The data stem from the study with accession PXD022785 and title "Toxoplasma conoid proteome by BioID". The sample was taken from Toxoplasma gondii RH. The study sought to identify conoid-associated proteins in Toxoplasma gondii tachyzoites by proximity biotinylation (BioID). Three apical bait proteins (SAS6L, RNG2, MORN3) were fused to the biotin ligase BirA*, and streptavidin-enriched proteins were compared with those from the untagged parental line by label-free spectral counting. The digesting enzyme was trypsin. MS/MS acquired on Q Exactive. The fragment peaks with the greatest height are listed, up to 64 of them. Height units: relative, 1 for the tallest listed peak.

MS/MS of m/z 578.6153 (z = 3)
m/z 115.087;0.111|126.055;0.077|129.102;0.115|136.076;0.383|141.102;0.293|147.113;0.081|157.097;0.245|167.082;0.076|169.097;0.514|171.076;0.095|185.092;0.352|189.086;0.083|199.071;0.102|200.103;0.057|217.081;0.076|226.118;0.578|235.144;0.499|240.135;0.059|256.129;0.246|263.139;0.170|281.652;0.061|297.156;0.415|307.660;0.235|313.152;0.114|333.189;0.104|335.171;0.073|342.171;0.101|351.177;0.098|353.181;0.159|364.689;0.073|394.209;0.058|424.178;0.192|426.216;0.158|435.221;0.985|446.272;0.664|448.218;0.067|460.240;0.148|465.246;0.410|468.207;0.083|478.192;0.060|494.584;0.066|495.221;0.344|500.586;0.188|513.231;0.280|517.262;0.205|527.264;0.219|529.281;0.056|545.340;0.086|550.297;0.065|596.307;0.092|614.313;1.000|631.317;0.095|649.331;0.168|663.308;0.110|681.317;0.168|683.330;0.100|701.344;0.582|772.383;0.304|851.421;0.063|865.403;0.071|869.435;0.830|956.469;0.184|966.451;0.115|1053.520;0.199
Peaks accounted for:
129.102,y1-18
141.102,AP-28 internal
147.113,y1
157.097,SP-28 internal
167.082,SP-18 internal
169.097,AP internal
185.092,SP internal
189.086,a2
199.071,b2-18
200.103,QA internal
217.081,b2
226.118,PQ internal
240.135,APA internal
256.129,APS internal
297.156,PQA internal
307.660,y6^2
313.152,SPQ internal
342.171,y7-18^2
351.177,y7^2
353.181,PAPS internal
394.209,PQAP internal
424.178,b4-18
426.216,y9-18^2
435.221,y9^2
460.240,y4
465.246,PQAPA internal
468.207,PGPSE internal
495.221,b5-18
513.231,b5
517.262,y5
527.264,y11^2
596.307,y6-18
614.313,y6
663.308,b7-18
681.317,b7
683.330,y7-18
701.344,y7
772.383,y8
851.421,y9-18
865.403,b9
869.435,y9
956.469,y10
1053.520,y11
Likeliest peptide: ESPQAPAPSPASPGPSEK - 99%
PTMs: none
Theoretical neutral mass: 1732.8268 Da
Precursor mass error: -1.6 ppm
Explained intensity: 77%
Bonds covered: 11 of 17
From protein: Putative transmembrane protein (BN1205_095330, B6K8J1)
Position in protein: 3257-3274
Protein's organism: Toxoplasma gondii
Observed mass: 1732.824 Da